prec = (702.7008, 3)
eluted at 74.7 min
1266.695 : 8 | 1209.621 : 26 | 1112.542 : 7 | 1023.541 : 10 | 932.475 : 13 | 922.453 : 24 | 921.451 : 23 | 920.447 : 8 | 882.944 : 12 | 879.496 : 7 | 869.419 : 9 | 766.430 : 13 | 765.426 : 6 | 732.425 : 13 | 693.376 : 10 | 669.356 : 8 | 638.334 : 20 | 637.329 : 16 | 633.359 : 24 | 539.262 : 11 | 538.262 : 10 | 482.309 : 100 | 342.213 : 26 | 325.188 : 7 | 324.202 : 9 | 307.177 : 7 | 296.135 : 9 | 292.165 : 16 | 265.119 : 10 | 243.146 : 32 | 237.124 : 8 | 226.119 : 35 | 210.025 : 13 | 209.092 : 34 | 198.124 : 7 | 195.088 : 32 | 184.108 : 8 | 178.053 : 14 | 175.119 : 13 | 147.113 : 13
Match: NKVTYYKGEGSFVSANTIK
Certainty: 99%
Elemental formula: C95H148N24O30
Share of listed intensity explained: 35%
Bond coverage: 9 of 18
Source protein: Dihydrolipoyl dehydrogenase (LtaPh_3235200, A0A640KRD1)
Location: 115-133
Residues whose order the peaks leave open: N1-K2, T4-Y6, G8-E9, G10-S11, S14-I18
Ion assignments: 147.113 y1, 633.359 y6, 732.425 y7, 879.496 y8, 1023.541 y10, 1209.621 y12, 669.356 y13^2+, 882.944 y16^2+, 932.475 y17^2+, 243.146 b2, 342.213 b3, 226.119 b2-NH3, 324.202 b3-H2O, 325.188 b3-NH3
Likely also present: HGTLEVPADPPLR, 2+, precursor 701.38. Ions: 175.119 y1, 195.088 b2, 296.135 b3, 482.309 y4, 538.262 b5, 637.329 b6, 765.426 y7, 920.447 b9

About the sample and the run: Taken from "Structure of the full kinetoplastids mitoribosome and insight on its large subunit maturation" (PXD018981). The study's record names Leishmania tarentolae and Trypanosoma cruzi cruzi. Protein digestion was performed with trypsin. Recorded with HCD fragmentation (instrument: Q Exactive).